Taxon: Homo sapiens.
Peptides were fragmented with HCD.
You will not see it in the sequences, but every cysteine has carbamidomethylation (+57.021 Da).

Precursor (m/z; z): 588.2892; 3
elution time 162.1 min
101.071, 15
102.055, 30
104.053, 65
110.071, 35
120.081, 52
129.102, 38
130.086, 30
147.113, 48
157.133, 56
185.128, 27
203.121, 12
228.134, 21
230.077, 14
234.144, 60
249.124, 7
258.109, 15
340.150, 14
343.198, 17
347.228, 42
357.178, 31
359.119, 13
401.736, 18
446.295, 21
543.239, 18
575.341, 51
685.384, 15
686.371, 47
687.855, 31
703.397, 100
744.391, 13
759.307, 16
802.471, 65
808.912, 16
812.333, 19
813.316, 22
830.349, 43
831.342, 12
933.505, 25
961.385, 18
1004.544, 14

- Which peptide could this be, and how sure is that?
  ALDNESEAMVQEVLSK (confidence 0.99)

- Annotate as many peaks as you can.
  101.071 Imm-Q, 102.055 Imm-E, 104.053 Imm-M, 129.102 y1-H2O, 130.086 y1-NH3, 147.113 y1, 157.133 a2, 185.128 b2, 228.134 internal VQ, 230.077 internal DN, 234.144 y2, 258.109 internal QE, 343.198 y6-H2O++, 347.228 y3, 357.178 internal VQE, 359.119 internal DNE, 401.736 y7++, 446.295 y4, 543.239 b5, 575.341 y5, 685.384 y6-H2O, 686.371 y6-NH3, 703.397 y6, 759.307 b7, 802.471 y7, 812.333 b8-H2O, 830.349 b8, 933.505 y8, 961.385 b9, 1004.544 y9

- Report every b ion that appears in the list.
  b2, b5, b7, b8 and b9.

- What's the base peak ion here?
  m/z 703.397 is assigned as y6, that is, the last 6 residues (QEVLSK), charge 1+.

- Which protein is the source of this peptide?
  Bile salt export pump (ABCB11, O95342), residues 588 to 603.